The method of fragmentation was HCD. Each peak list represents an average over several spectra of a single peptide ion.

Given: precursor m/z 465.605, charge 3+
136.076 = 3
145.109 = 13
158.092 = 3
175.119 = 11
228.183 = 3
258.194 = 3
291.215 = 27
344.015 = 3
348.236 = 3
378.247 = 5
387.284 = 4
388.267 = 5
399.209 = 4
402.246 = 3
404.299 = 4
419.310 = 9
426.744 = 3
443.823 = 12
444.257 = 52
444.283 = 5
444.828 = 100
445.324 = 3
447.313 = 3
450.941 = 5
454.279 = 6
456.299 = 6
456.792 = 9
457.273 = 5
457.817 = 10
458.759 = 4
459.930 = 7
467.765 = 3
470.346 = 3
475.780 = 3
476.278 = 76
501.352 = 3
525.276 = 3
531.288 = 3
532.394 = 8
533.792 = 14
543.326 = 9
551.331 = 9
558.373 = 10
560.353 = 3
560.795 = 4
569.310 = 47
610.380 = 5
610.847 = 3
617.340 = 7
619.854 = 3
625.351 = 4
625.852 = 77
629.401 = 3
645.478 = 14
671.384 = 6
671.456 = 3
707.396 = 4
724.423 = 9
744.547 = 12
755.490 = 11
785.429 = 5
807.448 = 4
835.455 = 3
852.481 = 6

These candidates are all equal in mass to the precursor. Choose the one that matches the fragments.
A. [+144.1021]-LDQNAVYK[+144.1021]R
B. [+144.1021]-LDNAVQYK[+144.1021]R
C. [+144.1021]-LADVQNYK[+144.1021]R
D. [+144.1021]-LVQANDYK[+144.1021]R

(C)
b and y ions matched to peaks: 7 for A, 7 for B, 15 for C and 7 for D.

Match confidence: secure, 99%
Peak annotations:
mz,ion
175.12,y1
447.31,y2
610.38,y3
724.42,y4
852.48,y5
426.74,y5++
476.28,y6++
533.79,y7++
569.31,y8++
258.19,b1
444.26,b3
543.33,b4
671.38,b5
785.43,b6
610.85,b8++
158.09,y1-NH3
707.40,y4-NH3
835.46,y5-NH3
467.77,y6-NH3++
525.28,y7-NH3++
560.80,y8-NH3++
459.93,precursor-NH3+++
136.08,Y immonium
145.11,whole tag